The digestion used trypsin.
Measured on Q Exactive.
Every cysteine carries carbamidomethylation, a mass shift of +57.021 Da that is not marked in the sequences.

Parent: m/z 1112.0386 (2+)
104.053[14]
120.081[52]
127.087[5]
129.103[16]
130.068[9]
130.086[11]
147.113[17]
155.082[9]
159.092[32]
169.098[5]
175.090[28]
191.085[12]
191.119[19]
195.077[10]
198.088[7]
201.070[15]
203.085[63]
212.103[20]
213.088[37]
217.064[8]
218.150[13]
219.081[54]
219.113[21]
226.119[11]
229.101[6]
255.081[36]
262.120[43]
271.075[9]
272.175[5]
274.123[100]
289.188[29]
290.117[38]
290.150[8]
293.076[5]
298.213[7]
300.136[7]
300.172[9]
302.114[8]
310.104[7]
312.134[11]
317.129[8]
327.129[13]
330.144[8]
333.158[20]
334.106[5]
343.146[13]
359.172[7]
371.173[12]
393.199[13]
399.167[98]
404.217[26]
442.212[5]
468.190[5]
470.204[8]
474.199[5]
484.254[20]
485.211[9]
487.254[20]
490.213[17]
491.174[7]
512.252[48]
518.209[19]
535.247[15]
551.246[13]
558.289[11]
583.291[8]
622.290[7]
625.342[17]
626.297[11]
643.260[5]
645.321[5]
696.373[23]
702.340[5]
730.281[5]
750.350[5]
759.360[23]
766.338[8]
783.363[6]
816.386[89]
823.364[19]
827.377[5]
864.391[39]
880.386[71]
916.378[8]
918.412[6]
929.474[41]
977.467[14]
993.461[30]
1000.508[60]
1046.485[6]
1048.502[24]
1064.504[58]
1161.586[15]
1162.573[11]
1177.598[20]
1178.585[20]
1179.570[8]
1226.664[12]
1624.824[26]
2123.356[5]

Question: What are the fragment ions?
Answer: b3 = 274.12; internal PDW = 399.17; y10-CH4SO = 816.39; y10 = 880.39; b2 = 203.09; y12-CH4SO = 1000.51; y12 = 1064.50; F immonium = 120.08; internal PDWI = 512.25; y11-CH4SO = 929.47; W immonium = 159.09; y11 = 993.46; y3 = 289.19; a2 = 175.09; y4 = 404.22; internal PDWIIA = 696.37; y9-CH4SO = 759.36; internal AFN = 333.16; y5-CH4SO = 487.25; y13 = 1177.60; b5-NH3 = 518.21; y9 = 823.36; y1 = 147.11; y1-H2O = 129.10; M immonium = 104.05; y5 = 551.25; internal NPD = 327.13; y2 = 218.15; y6-CH4SO = 558.29; y1-NH3 = 130.09; b8-NH3 = 916.38; internal AAF = 290.15; y8 = 766.34; internal IIA = 298.21; y6 = 622.29; internal FNP = 359.17; b9 = 1046.49; b7-NH3 = 730.28; y7-CH4SO = 645.32; y8-CH4SO = 702.34; internal FNPD = 474.20; internal AM[Oxidation]D = 334.11

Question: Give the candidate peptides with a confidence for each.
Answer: MAAFNPDWIIALGGGSAM[Oxidation]DAAK - 0.99